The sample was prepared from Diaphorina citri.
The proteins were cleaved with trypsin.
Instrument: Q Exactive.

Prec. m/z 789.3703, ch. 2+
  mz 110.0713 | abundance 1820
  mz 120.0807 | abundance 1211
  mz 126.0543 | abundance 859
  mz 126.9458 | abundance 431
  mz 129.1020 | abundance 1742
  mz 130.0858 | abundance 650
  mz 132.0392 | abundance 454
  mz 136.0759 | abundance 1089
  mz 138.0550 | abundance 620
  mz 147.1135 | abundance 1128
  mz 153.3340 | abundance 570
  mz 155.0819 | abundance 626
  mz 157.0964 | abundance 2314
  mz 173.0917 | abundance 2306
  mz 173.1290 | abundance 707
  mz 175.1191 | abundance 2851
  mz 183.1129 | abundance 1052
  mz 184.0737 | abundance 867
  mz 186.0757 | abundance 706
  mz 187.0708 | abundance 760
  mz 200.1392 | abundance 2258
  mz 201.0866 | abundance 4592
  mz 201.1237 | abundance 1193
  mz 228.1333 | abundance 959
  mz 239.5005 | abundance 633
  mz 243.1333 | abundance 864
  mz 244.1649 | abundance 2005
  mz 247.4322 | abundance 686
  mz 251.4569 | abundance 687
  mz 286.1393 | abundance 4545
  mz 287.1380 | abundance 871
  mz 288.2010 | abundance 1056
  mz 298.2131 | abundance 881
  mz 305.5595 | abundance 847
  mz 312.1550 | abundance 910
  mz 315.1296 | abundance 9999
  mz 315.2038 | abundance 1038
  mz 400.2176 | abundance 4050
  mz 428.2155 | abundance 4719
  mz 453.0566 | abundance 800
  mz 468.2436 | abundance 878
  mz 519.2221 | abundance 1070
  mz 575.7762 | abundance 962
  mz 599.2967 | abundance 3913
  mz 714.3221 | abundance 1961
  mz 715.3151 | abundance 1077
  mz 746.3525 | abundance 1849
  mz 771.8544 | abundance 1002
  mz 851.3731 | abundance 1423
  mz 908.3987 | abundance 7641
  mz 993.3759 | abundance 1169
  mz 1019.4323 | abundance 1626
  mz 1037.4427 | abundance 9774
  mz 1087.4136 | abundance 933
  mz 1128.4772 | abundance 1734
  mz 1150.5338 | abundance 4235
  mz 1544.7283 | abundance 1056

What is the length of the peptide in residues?
Length: 13 residues.

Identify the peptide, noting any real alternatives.
AENLIEGHDYNFR, 99%

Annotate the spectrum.
imm H: 110.0713
imm F: 120.0807
imm Y: 136.0759
a2: 173.0917
y1: 175.1191
EG internal: 187.0708
NL-CO internal: 200.1392
b2: 201.0866
NL internal: 228.1333
IE internal: 243.1333
a3: 287.1380
b3: 315.1296
a4: 400.2176
b4: 428.2155
y8++: 519.2221
y9++: 575.7762
y4: 599.2967
y5: 714.3221
y6: 851.3731
y7: 908.3987
y8-H2O: 1019.4323
y8: 1037.4427
y9: 1150.5338